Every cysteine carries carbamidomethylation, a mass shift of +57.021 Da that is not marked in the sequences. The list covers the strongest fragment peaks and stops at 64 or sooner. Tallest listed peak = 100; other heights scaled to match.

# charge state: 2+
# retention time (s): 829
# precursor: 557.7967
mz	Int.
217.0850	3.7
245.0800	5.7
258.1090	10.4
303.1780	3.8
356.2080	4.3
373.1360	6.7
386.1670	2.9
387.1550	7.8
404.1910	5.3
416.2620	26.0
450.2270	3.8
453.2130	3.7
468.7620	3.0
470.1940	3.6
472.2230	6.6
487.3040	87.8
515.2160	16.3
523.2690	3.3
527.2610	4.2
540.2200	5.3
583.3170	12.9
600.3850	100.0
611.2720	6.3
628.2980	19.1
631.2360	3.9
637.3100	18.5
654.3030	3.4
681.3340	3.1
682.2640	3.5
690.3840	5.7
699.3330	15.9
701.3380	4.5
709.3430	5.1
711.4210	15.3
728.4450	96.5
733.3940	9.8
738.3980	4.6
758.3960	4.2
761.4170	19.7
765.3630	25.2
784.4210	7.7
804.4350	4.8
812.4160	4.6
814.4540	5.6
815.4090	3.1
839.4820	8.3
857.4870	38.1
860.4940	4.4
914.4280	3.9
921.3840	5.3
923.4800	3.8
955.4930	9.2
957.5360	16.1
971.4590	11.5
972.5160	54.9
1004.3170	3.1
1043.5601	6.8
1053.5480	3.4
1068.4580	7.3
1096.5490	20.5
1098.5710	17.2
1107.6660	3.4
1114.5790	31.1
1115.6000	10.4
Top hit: AADEQLALQR (confidence 0.99)
Modified residues: none
Calculated mass: 1113.5778 Da
Error: +0.9 ppm
Share of listed intensity explained: 63%
Bond coverage: 8 of 9
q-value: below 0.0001
Order not fixed by the main ion series: Q9-R10
Labelled peaks:
600.3850 → y5
728.4450 → y6
487.3040 → y4
972.5160 → y8
857.4870 → y7
416.2620 → y3
628.2980 → b6
515.2160 → b5
699.3330 → b7
711.4210 → y6-NH3
258.1090 → b3
955.4930 → y8-NH3
839.4820 → y7-H2O
387.1550 → b4
784.4210 → a8
1043.5601 → y9
373.1360 → internal-DEQ
611.2720 → b6-NH3
245.0800 → internal-DE
812.4160 → b8
356.2080 → y6-NH3++
303.1780 → y2
217.0850 → internal-DE-CO

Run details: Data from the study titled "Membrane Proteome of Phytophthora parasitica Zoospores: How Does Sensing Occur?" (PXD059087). Organism(s): Phytophthora nicotianae. Sample conditions: material: zoospore flagella membrane fraction; time: zoospore stage; medium: V8 liquid medium, then 2% water agar for 7 days, zoospores released in water; extract: membrane-enriched (Mem-PER), SDS-PAGE gel band in-gel tryptic digest. The proteins were cleaved with trypsin. Measured on timsTOF Pro.